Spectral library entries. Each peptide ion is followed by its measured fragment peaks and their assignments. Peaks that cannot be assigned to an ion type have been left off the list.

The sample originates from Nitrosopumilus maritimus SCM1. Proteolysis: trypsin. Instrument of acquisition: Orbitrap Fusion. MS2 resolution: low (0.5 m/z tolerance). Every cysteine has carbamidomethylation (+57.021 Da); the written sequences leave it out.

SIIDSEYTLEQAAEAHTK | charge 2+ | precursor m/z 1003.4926
173.12, 47 (a2)
201.12, 40 (b2)
248.10, 23 (y2)
385.21, 49 (y3)
456.17, 21 (y4)
617.33, 28 (a6)
645.34, 25 (b6)
656.34, 45 (y6)
657.46, 22 (y6 iso1)
727.37, 29 (y7)
855.54, 33 (y8)
984.54, 54 (y9)
994.56, 37 (precursor-H2O²⁺)
1097.64, 74 (y10)
1198.69, 100 (y11)
1199.65, 33 (y11 iso1)
1361.78, 76 (y12)
1362.68, 33 (y12 iso1)
1473.71, 23 (y13-NH3)
1692.78, 42 (y15)
Match probability: 99%

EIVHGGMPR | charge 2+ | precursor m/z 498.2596
102.12, 3 (a1)
110.19, 32 (immonium H)
157.16, 2 (y1-H2O)
175.21, 8 (y1)
215.26, 37 (a2)
225.23, 4 (b2-H2O)
243.22, 30 (b2)
255.21, 10 (y2-NH3)
272.28, 6 (y2)
327.80, 100 (y6²⁺)
342.26, 2 (b3)
377.30, 27 (y7²⁺)
403.29, 2 (y3)
460.40, 13 (y4)
479.36, 5 (b4)
489.35, 45 (precursor-H2O²⁺)
517.37, 89 (y5)
575.38, 3 (b6-H2O)
637.34, 2 (y6-NH3)
654.40, 62 (y6)
655.39, 20 (y6 iso1)
706.39, 2 (b7-H2O)
753.41, 27 (y7)
754.43, 12 (y7 iso1)
821.39, 2 (b8)
866.49, 7 (y8)
867.50, 3 (y8 iso1)
Match probability: 99%

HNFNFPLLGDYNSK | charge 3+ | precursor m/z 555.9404
130.17, 14 (y1-NH3)
136.17, 11 (immonium Y)
147.13, 30 (y1)
234.15, 10 (y2 or b2-H2O)
252.17, 13 (b2)
330.69, 10 (b5²⁺)
348.22, 11 (y3)
371.23, 5 (a3)
379.28, 10 (b6²⁺)
381.22, 6 (b3-H2O)
399.21, 11 (b3)
496.28, 5 (b4-NH3)
503.84, 10 (y9²⁺)
511.33, 18 (y4)
513.29, 43 (b4)
514.26, 17 (b4 iso1)
626.31, 12 (y5)
627.32, 4 (y5 iso1)
632.35, 16 (a5)
660.34, 100 (b5)
661.36, 40 (b5 iso1)
665.32, 8 (y6-H2O)
683.38, 75 (y6)
684.35, 29 (y6 iso1)
796.45, 63 (y7)
797.44, 27 (y7 iso1)
853.42, 8 (b7-NH3)
870.48, 29 (b7)
871.50, 16 (b7 iso1)
909.54, 16 (y8)
910.48, 8 (y8 iso1)
1006.57, 9 (y9)
1007.55, 5 (y9 iso1)
Match probability: 99%

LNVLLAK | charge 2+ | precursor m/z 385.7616
129.19, 46 (y1-H2O)
147.18, 63 (y1)
200.19, 32 (a2 or y2-H2O)
211.15, 35 (b2-NH3)
218.18, 98 (y2)
228.19, 93 (b2)
299.23, 10 (a3)
309.21, 7 (b3-H2O)
310.26, 26 (b3-NH3)
327.27, 85 (b3)
331.29, 100 (y3)
412.37, 5 (a4)
423.30, 12 (b4-NH3)
424.28, 3 (b4-NH3 iso1)
440.37, 16 (b4)
441.38, 6 (b4 iso1)
444.37, 72 (y4)
445.36, 16 (y4 iso1)
543.44, 64 (y5)
544.42, 19 (y5 iso1)
640.47, 38 (y6-NH3)
641.47, 13 (y6-NH3 iso1)
657.50, 76 (y6)
658.48, 25 (y6 iso1)
Match probability: 99%